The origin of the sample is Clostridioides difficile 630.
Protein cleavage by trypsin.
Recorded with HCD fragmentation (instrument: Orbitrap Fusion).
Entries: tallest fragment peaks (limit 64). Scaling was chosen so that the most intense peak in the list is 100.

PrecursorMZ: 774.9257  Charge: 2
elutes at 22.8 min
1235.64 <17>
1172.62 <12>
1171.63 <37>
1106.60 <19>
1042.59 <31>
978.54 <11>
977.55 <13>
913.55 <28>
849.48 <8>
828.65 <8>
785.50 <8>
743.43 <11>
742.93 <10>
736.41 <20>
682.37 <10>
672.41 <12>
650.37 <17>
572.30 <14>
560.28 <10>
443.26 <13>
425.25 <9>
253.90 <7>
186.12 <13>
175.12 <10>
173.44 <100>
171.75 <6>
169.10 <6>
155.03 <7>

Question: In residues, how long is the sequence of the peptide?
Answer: The peptide is 14 residues long.

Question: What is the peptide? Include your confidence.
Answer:
1. GKKEEGAISTIM[+15.9949]LR, 99%

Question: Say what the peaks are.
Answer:
175.12: y1
736.41: y6
849.48: y7
425.25: y7^2
977.55: y9
1106.60: y10
1235.64: y11
682.37: y12^2
186.12: b2
443.26: b4
572.30: b5
672.41: y6-64
913.55: y9-64
1042.59: y10-64
1171.63: y11-64
650.37: y12-64^2
169.10: b2-17
742.93: precursor-64^2
743.43: precursor-64^2+i

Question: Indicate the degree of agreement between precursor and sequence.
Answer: m/z (calc) = 774.9243; error = +1.8 ppm.